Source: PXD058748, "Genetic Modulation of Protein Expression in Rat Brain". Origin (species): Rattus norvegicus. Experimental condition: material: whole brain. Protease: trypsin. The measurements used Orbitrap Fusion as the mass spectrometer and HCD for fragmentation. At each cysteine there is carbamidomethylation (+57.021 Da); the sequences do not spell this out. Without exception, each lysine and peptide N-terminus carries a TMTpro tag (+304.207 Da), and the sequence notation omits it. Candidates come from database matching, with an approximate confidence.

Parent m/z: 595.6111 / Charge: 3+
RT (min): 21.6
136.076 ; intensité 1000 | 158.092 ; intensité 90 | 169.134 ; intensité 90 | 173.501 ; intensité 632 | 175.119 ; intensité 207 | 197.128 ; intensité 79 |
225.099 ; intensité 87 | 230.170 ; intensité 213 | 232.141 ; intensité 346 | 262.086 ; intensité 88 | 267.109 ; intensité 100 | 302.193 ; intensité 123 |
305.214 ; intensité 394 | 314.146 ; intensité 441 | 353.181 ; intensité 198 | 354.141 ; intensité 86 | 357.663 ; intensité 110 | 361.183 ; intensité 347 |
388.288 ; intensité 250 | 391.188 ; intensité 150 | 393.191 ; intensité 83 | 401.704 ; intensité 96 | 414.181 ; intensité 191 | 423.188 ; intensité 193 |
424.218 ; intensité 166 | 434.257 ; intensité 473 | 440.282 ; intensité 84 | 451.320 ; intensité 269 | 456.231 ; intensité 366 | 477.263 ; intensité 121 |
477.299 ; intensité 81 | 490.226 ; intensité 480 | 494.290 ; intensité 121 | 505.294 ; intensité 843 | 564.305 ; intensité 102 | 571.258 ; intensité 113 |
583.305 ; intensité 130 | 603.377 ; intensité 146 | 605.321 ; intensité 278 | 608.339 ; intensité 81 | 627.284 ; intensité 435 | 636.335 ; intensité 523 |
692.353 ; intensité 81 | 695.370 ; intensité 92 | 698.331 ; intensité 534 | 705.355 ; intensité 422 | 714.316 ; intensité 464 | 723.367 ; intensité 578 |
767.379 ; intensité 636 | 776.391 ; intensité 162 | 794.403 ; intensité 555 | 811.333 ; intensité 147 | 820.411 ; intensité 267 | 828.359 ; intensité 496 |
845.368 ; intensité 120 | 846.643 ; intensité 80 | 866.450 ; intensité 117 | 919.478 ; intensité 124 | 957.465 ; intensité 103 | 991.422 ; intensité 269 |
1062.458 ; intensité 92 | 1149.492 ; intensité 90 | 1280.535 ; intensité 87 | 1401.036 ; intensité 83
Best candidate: EAMSAYNSHEEGR (very strong, 99%)
Mods: only the fixed ones
Precursor error: -0.3 ppm
Matched intensity: 60%
Backbone bonds with an ion: 12 of 12
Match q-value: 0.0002
Protein's organism: Rattus norvegicus
Explained peaks:
136.076  imm Y
158.092  y1-NH3+
175.119  y1+
225.099  internal SH
232.141  y2+
267.109  internal HE
305.214  cleaved tag
314.146  y5++
354.141  internal SHE
357.663  y6++
361.183  y3+
434.257  b1+
477.299  a2+
490.226  y4+
505.294  b2+
608.339  a3+
627.284  y5+
636.335  b3+
695.370  a4+
705.355  b4-H2O+
714.316  y6+
723.367  b4+
776.391  b5-H2O+
794.403  b5+
811.333  y7-NH3+
828.359  y7+
957.465  b6+
991.422  y8+
1062.458  y9+
1149.492  y10+
1280.535  y11+